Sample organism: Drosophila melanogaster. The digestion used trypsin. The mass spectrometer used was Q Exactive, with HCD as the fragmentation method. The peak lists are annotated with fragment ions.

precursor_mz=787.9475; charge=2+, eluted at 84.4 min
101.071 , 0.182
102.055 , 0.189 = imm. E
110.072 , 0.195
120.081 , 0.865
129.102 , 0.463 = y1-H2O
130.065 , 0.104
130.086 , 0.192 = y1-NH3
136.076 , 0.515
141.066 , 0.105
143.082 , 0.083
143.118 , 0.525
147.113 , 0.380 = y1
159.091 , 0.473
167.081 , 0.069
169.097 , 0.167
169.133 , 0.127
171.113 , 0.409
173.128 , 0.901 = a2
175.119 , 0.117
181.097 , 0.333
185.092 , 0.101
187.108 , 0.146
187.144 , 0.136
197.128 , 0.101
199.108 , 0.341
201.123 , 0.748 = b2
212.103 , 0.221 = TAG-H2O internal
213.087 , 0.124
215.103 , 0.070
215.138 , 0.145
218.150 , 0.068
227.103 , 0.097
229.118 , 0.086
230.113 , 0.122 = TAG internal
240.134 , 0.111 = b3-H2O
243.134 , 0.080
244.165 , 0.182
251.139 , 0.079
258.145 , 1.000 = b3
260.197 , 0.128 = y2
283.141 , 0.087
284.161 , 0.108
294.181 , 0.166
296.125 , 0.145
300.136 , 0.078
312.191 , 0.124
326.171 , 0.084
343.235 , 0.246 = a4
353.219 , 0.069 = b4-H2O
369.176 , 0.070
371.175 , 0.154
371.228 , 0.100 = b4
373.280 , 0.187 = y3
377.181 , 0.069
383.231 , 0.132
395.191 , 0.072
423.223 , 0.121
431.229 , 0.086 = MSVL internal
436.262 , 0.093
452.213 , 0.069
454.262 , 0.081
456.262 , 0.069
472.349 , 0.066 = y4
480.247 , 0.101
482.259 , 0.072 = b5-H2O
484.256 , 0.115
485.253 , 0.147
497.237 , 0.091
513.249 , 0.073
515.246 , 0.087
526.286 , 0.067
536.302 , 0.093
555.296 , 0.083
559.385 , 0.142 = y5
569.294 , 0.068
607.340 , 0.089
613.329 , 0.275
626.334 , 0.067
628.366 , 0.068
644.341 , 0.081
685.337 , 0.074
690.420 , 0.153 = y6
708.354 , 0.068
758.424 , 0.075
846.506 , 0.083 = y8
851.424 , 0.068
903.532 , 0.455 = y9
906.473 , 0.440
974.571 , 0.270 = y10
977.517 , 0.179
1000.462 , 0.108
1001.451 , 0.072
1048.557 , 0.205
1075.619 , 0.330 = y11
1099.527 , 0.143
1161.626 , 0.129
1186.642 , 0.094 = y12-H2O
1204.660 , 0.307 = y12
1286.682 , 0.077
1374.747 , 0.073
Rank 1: SLGIETAGGVMSVLIK (high, 99%)
Elemental formula: C69H123N17O22S
Theoretical neutral mass: 1573.8749 Da
Precursor mass error: +3.5 ppm
Share of listed intensity explained: 39%
Bonds covered: 13 of 15
From protein: Heat shock 70 kDa protein cognate 4 (Hsc70-4, P11147)
Residues: 400-415